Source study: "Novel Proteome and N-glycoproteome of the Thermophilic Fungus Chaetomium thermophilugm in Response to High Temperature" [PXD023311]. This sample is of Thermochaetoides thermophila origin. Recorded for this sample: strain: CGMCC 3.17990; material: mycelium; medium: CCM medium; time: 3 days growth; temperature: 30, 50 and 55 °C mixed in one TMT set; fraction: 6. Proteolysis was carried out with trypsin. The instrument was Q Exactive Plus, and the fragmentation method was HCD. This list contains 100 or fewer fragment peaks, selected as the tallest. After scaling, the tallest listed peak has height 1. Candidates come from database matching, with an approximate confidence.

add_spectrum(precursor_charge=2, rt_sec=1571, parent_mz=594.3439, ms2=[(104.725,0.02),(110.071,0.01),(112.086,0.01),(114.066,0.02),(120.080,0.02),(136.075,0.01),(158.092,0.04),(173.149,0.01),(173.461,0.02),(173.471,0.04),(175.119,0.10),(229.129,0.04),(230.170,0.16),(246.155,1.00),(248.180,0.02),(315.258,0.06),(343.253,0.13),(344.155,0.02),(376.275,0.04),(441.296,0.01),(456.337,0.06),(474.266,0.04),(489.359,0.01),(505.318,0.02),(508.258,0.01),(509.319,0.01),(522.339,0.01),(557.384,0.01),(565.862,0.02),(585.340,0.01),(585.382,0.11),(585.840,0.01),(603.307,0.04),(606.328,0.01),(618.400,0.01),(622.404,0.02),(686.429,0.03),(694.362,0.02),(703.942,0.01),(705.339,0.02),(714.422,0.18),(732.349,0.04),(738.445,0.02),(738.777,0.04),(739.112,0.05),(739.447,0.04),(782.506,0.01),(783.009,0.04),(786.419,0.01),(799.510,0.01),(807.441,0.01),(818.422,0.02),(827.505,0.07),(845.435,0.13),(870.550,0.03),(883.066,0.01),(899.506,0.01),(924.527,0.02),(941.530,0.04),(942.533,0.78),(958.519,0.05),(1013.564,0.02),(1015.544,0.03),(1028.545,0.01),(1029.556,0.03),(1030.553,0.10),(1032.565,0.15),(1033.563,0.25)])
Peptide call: (tmt)-ILEELN(deam)AR
Confidence: 99%
PTMs: a TMT 6/10/11-plex tag on the N-terminus and deamidation on N6
Formula: C49[13C]4H91N12[15N]O17
Monoisotopic mass: 1186.6760 Da
Precursor mass error: -2.4 ppm
Bonds covered: 7 of 7
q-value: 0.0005
From protein: Glutaredoxin domain-containing protein (CTHT_0068860, G0SH63)
Location: 34-41
Taxon: Chaetomium thermophilum
Assigned peaks: immonium R-NH3 at 112.086, y1-NH3 at 158.092, y1 at 175.119, y2-NH3 at 229.129, whole tag at 230.170, y2 at 246.155, a1 at 315.258, b1 at 343.253, y3-NH3 at 344.155, b2 at 456.337, y4 at 474.266, a3 at 557.384, p-H2O^2 at 585.340, b3 at 585.382, p-H2O^2+i at 585.840, y5 at 603.307, a4 at 686.429, b4 at 714.422, y6 at 732.349, a5 at 799.510, b5 at 827.505, y7 at 845.435, b6-H2O at 924.527, b6 at 942.533, b7 at 1013.564